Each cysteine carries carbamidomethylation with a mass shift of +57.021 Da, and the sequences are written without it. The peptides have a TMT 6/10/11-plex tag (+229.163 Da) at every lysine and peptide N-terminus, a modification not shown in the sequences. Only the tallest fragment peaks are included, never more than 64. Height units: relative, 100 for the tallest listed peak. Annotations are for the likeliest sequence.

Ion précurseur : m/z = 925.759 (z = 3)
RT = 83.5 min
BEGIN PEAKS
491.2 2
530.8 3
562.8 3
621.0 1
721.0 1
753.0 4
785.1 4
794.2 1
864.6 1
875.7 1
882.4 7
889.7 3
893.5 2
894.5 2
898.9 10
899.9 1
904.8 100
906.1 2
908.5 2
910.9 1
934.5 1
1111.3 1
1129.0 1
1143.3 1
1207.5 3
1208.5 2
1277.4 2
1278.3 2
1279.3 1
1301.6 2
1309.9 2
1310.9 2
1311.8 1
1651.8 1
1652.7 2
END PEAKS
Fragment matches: y7++ = 562.8, y11++ = 785.1, b9 = 1207.5, b9 isotope = 1208.5
Suggested sequence: SQMTQEASDEAEDM[Oxidation]KEAMNR, toss-up

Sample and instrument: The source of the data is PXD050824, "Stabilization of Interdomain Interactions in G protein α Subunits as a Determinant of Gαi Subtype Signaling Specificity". Material from Homo sapiens was analysed. Peptides were generated by digestion with trypsin. The measurements used Orbitrap Fusion as the mass spectrometer and CID for fragmentation. Fragments were measured at unit resolution, so match them within 0.5 m/z.